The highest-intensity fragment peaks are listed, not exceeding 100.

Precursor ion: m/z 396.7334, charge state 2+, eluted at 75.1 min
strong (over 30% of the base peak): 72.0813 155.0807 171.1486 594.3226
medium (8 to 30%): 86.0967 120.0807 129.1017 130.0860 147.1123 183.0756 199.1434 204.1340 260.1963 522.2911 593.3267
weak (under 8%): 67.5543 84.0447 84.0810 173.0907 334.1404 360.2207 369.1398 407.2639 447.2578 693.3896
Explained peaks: 147.1123: y1 +K, 204.1340: y2 +G, 360.2207: y4 +GV, 447.2578: y5 +S, 594.3226: y6 +F, 693.3896: y7 +V, 199.1434: b2 +VV, 129.1017: y1-H2O, 130.0860: y1-NH3, 171.1486: a2, 72.0813: Imm-V, 84.0810: Imm-K-NH3, 120.0807: Imm-F
Leading candidate: VVFSGVGK
How sure: 0.99
Close rivals: none found
Chemical formula: C37H61N9O10
Precursor mass error: -2.4 ppm
Bond coverage: 6 of 7
From protein: Diaminopimelate decarboxylase (lysA-II, Q88CF4)
Position in protein: 99-106
Species: Pseudomonas putida
Precursor neutral mass: 791.452 Da
Order not fixed by the main ion series: G5-V6

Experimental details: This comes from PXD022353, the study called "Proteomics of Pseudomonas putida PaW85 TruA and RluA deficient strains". In terms of species, the sample is from Pseudomonas putida KT2440. Recorded for this sample: strain: PaW85 (KT2440 isogenic); material: whole cells; genotype: wild type; medium: M9 glucose + casamino acids; time: mid-log phase. The proteins underwent trypsin digestion. The mass spectrometer was LTQ Orbitrap XL.